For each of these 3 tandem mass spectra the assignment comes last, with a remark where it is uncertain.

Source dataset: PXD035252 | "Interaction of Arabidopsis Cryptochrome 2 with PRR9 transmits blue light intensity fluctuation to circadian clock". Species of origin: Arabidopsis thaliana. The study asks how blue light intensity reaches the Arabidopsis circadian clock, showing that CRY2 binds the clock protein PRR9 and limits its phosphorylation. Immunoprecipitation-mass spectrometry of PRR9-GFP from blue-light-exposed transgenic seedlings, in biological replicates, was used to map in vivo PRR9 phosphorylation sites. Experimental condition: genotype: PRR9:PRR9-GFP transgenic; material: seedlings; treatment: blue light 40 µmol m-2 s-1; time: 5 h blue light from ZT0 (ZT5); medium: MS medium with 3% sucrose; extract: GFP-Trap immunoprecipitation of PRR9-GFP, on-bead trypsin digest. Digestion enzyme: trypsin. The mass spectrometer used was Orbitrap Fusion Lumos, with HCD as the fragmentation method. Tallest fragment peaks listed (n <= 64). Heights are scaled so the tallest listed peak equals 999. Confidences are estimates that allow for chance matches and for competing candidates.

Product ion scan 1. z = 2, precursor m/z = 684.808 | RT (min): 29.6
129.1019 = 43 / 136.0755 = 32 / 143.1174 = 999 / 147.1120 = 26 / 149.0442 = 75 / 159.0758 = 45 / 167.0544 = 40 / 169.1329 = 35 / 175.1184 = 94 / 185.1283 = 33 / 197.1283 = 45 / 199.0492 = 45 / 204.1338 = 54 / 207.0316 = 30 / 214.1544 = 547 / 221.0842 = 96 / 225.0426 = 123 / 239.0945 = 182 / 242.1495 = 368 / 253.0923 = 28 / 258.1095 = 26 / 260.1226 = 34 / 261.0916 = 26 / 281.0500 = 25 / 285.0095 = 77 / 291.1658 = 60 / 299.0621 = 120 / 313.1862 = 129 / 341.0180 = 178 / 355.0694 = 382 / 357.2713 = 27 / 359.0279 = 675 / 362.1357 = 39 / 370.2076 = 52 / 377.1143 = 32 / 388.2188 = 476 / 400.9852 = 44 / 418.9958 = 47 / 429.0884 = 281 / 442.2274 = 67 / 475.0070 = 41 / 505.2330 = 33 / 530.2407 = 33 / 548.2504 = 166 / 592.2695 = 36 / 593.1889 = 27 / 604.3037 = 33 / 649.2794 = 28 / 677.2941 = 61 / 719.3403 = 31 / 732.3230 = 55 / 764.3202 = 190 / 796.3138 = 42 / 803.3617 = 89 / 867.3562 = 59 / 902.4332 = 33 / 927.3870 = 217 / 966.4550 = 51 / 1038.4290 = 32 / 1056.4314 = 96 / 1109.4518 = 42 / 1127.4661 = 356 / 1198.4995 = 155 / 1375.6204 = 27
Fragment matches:
y1: 147.1120
y2: 204.1338
y3: 291.1658
y4: 388.2188
y5: 548.2504
y6: 677.2941
y7: 764.3202
y8: 927.3870
y9: 1056.4314
y10: 1127.4661
y11: 1198.4995
b2: 242.1495
b3: 313.1862
b4: 442.2274
y1-H2O: 129.1019
y4-H2O: 370.2076
y5-H2O: 530.2407
y9-H2O: 1038.4290
y10-H2O: 1109.4518
b7-H2O: 803.3617
a1: 143.1174
a2: 214.1544
internal SEC[+57.0215]: 377.1143
imm(Y): 136.0755
Call: [+57.0215]-IAAEYSEC[+57.0215]PSGK
Chance of being right: 75%
Runners-up: n/a

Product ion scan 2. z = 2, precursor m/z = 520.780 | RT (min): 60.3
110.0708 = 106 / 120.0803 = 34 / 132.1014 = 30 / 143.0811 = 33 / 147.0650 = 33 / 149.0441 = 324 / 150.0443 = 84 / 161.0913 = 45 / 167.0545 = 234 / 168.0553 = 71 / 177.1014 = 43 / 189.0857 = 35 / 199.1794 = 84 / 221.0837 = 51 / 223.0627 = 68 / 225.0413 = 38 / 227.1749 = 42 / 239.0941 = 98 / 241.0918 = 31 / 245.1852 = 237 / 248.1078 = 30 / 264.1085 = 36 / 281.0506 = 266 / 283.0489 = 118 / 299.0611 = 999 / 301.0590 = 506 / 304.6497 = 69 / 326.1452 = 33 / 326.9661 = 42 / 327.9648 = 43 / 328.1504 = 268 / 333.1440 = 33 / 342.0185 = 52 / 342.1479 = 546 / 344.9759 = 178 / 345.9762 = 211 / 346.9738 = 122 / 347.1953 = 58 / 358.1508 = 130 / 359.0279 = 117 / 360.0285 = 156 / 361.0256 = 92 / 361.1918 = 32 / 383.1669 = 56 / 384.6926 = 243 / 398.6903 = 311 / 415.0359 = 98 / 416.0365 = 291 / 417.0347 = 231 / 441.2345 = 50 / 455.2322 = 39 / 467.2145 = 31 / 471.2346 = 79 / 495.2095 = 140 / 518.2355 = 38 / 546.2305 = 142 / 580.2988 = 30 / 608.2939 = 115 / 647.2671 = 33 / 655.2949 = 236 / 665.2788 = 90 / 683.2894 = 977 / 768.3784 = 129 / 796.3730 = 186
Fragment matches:
y1: 132.1014
y2: 245.1852
b2: 189.0857
b3: 326.1452
b4: 383.1669
b5: 546.2305
b6: 683.2894
b6^2: 342.1479
b7: 796.3730
b7^2: 398.6903
b8^2: 455.2322
y2-H2O: 227.1749
b6-H2O: 665.2788
b6-H2O^2: 333.1440
a2: 161.0913
a5: 518.2355
a6: 655.2949
a7: 768.3784
internal HGY: 358.1508
internal GYHI: 471.2346
internal HGYH: 495.2095
imm(H): 110.0708
Call: STHGYHIIL
Chance of being right: 99%
Runners-up: n/a
Modifications: none
Order not fixed by the main ion series: S1-T2

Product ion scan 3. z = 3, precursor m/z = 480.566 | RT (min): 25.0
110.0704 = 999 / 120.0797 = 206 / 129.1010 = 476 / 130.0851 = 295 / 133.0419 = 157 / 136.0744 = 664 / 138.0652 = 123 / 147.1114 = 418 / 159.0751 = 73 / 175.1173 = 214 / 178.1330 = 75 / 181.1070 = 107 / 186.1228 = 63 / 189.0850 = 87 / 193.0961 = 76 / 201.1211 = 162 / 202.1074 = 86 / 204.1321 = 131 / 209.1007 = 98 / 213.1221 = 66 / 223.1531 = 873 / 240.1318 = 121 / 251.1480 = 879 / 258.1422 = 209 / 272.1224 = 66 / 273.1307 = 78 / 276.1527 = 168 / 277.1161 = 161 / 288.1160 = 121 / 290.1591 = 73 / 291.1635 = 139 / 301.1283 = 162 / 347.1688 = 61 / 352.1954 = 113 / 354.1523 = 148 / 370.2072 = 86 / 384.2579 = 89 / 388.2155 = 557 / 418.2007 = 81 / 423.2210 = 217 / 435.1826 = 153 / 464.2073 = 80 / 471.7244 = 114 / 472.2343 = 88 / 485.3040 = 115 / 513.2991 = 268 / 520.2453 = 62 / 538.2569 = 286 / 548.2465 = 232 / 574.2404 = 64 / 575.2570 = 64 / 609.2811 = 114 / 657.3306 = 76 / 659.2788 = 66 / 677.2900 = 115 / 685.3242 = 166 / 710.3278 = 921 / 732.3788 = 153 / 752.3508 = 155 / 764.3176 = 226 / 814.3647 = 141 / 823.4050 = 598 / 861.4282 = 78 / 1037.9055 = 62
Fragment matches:
y1: 147.1114
y2: 204.1321
y3: 291.1635
y4: 388.2155
y5: 548.2465
y6: 677.2900
y7: 764.3176
b4: 384.2579
b5: 513.2991
b10^2: 575.2570
y1-H2O: 129.1010
y1-NH3: 130.0851
y2-H2O: 186.1228
y4-H2O: 370.2072
y6-H2O: 659.2788
a5: 485.3040
internal AAE: 272.1224
internal AAEY: 435.1826
imm(C(cam)): 133.0419
imm(Y): 136.0744
Call: KIAAEYSEC[+57.0215]PSGK
Chance of being right: 99%
Runners-up: n/a
Modifications: carbamidomethylation on C9
Order not fixed by the main ion series: K1-A4